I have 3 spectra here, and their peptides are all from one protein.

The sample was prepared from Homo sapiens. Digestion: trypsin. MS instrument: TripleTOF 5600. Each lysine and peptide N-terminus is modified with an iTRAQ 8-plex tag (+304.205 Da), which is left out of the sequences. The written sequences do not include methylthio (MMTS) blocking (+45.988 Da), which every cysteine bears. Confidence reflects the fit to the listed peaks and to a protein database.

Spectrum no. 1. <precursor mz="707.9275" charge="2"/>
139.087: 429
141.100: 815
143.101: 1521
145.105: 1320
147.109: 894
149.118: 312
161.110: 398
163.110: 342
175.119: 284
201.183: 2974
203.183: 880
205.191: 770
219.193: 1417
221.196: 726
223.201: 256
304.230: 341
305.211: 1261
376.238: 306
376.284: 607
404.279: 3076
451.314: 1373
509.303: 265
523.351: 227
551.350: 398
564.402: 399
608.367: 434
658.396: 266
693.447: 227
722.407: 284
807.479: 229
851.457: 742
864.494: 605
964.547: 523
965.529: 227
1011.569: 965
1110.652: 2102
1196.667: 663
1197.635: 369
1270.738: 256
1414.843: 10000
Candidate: VFGNEIK [secure]
Explained peaks:
mz,ion
305.211,tag ion
376.284,a(1)
404.279,b(1)
451.314,y(1)
523.351,a(2)
551.350,b(2)
564.402,y(2)
608.367,b(3)
693.447,y(3)
722.407,b(4)
807.479,y(4)
851.457,b(5)
864.494,y(5)
964.547,b(6)
1011.569,y(6)
1414.843,p

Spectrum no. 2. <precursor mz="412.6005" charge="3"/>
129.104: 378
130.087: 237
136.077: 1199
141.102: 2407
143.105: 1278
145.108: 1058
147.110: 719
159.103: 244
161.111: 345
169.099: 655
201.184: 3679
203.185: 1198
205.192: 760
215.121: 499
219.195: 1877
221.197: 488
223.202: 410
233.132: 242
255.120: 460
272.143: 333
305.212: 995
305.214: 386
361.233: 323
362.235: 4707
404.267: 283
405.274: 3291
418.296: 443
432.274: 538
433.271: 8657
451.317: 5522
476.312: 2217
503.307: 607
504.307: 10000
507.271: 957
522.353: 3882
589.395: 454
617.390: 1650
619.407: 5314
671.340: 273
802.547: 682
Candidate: GAAIPAK [secure]
Explained peaks:
mz,ion
305.212,tag ion
362.235,b(1)
405.274,a(2)
433.271,b(2)
451.317,y(1)
476.312,a(3)
504.307,b(3)
522.353,y(2)
589.395,a(4)
617.390,b(4)
619.407,y(3)

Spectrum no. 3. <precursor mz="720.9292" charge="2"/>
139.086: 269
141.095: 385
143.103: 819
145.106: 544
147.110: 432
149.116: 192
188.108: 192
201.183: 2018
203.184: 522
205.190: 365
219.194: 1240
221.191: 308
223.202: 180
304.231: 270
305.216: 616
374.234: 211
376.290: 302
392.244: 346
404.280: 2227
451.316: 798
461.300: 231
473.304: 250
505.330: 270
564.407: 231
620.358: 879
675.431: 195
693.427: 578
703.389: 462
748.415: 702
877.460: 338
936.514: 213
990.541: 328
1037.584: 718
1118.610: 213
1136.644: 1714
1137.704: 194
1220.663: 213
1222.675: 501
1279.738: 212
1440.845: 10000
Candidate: VTQDELK [secure]
Explained peaks:
mz,ion
376.290,a(1)
404.280,b(1)
451.316,y(1)
505.330,b(2)
564.407,y(2)
675.431,y(3)-H2O
748.415,b(4)
877.460,b(5)
936.514,y(5)
990.541,b(6)
1037.584,y(6)
1440.845,p

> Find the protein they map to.
Nucleolin (NCL, P19338).

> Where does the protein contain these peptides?
GAAIPAK (126-132), VFGNEIK (371-377), VTQDELK (404-410).

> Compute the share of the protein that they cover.
Coverage 3% (21/710 residues).